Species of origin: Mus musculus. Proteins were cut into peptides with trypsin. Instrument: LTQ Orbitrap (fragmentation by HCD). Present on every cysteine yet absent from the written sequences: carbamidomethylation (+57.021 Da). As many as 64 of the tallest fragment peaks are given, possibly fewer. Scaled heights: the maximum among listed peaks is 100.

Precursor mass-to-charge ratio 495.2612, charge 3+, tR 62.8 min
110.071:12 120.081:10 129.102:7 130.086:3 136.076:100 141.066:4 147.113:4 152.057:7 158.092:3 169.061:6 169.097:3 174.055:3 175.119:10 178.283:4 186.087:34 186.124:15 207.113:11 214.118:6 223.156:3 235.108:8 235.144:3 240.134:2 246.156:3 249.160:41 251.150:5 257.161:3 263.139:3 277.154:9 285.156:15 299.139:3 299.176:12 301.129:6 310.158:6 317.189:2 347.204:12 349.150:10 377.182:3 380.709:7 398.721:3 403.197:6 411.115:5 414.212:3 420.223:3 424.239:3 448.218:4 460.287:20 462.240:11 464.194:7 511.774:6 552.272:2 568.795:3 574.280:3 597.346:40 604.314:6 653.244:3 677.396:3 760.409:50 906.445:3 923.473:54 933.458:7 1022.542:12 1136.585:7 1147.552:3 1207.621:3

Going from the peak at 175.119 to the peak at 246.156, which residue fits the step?
Here the gap is 71.037, a match for alanine (A) with its residue mass of 71.037.

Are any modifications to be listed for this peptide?
None.

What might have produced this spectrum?
LYANVYYHITAR
Assignment confidence: 0.99

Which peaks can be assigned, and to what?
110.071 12 immonium H
120.081 10 ?
129.102 7 ?
130.086 3 ?
136.076 100 immonium Y
141.066 4 ?
147.113 4 ?
152.057 7 ?
158.092 3 y1-NH3
169.061 6 ?
169.097 3 ?
174.055 3 ?
175.119 10 y1
178.283 4 ?
186.087 34 int(AN)
186.124 15 int(NV-CO)
207.113 11 int(YA-CO)
214.118 6 int(NV)
223.156 3 int(HI-CO)
235.108 8 int(YA)
235.144 3 int(VY-CO)
240.134 2 ?
246.156 3 y2
249.160 41 a2
251.150 5 int(HI)
257.161 3 ?
263.139 3 int(VY)
277.154 9 b2
285.156 15 int(ANV)
299.139 3 ?
299.176 12 y5^2
301.129 6 int(YH)
310.158 6 ?
317.189 2 ?
347.204 12 y3
349.150 10 int(YAN)
377.182 3 int(NVY)
380.709 7 y6^2
398.721 3 ?
403.197 6 ?
411.115 5 ?
414.212 3 int(YHI)
420.223 3 ?
424.239 3 ?
448.218 4 int(YANV)
460.287 20 y4
462.240 11 ?
464.194 7 int(YYH)
511.774 6 y8^2
552.272 2 ?
568.795 3 y9^2
574.280 3 ?
597.346 40 y5
604.314 6 y10^2
653.244 3 ?
677.396 3 ?
760.409 50 y6
906.445 3 y7-NH3
923.473 54 y7
933.458 7 ?
1022.542 12 y8
1136.585 7 y9
1147.552 3 ?
1207.621 3 y10